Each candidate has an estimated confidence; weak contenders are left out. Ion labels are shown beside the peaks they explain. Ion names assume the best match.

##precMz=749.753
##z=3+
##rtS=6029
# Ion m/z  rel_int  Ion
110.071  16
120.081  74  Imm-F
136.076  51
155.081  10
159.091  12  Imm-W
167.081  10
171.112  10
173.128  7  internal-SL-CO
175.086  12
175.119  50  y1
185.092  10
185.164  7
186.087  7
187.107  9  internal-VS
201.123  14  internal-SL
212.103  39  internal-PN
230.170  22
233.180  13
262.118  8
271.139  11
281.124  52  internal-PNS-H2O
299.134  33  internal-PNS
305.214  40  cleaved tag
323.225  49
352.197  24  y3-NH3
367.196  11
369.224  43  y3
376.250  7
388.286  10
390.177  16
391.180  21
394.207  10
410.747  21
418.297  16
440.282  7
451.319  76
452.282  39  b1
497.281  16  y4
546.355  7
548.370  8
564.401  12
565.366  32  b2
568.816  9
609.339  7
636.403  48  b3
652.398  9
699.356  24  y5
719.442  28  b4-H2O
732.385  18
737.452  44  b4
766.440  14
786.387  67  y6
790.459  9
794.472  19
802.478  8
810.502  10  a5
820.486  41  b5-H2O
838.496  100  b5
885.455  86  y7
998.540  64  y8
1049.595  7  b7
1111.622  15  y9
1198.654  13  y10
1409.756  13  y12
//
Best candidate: [TMTpro]-FLATTPNSLLVSW[Oxidation]QPPR [90%]
Formula: C98[13C]7H164N24[15N]2O28; Explained intensity: 65%; Backbone bonds with an ion: 14 of 16; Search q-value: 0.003; Source protein: Fibronectin (FN1, P02751); Stretches of unproven order: P6-N7

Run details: The sample derives from Homo sapiens. Enzymatic digestion was performed using trypsin. Measured on Orbitrap Exploris 480 (HCD).